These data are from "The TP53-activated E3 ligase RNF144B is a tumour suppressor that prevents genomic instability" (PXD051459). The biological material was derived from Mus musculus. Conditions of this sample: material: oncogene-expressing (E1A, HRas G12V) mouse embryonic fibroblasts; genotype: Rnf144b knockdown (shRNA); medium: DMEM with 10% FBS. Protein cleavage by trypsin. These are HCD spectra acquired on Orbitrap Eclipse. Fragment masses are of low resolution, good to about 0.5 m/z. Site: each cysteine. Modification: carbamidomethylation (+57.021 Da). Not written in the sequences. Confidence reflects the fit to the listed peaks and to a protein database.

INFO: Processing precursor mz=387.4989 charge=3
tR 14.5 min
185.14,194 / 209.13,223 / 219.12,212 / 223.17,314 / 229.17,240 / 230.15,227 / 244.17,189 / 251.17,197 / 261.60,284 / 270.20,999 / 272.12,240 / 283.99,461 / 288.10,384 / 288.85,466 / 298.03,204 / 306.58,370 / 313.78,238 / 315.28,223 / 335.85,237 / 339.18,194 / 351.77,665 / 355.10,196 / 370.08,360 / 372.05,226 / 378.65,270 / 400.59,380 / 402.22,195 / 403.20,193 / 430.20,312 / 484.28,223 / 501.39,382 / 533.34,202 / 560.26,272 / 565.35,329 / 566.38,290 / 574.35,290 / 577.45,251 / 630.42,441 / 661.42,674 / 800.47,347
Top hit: NDMGLECGHK, probability 99%
Mods: only the fixed ones; Monoisotopic mass: 1159.4750 Da; Backbone bonds with an ion: 4 of 9; Protein: SH3 and PX domain-containing protein 2B (Sh3pxd2b, A2AAY5); Position in protein: 589-598; Observed mass: 1159.475 Da
Peak assignments: 283.99 is y2; 501.39 is y4; 251.17 is y4(2+); 630.42 is y5; 800.47 is y7; 400.59 is y7(2+); 484.28 is y4-NH3